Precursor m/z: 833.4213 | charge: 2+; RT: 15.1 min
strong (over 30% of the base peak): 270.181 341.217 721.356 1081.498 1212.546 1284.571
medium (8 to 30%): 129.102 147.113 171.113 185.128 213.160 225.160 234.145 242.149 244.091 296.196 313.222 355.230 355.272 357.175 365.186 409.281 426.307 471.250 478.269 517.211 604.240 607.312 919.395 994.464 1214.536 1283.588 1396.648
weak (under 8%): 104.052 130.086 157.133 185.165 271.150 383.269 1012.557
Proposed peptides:
#1 LGVLAMSC(cam)INELMSK [99%]
Chemical formula: C70H124N18O22S3; Calculated monoisotopic mass: 1664.8300 Da; Matched intensity: 76%; Observed mass: 1664.828 Da
Peaks accounted for: 104.052 is immonium M, 129.102 is y1-H2O, 130.086 is y1-NH3, 147.113 is y1, 157.133 is int LA-CO, 171.113 is b2, 185.128 is int LA, 185.165 is int VL-CO, 213.160 is int VL, 234.145 is y2, 244.091 is int NE, 270.181 is b3, 341.217 is int GVLA, 355.272 is a4, 357.175 is int INE, 365.186 is y3, 383.269 is b4, 478.269 is y4, 517.211 is int C(cam)INE, 607.312 is y5, 721.356 is y6, 994.464 is y8, 1081.498 is y9, 1212.546 is y10, 1283.588 is y11, 1396.648 is y12

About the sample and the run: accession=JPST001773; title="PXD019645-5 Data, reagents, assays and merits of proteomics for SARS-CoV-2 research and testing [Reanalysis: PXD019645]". Protein cleavage by trypsin. Spectrometer: Orbitrap Fusion Lumos.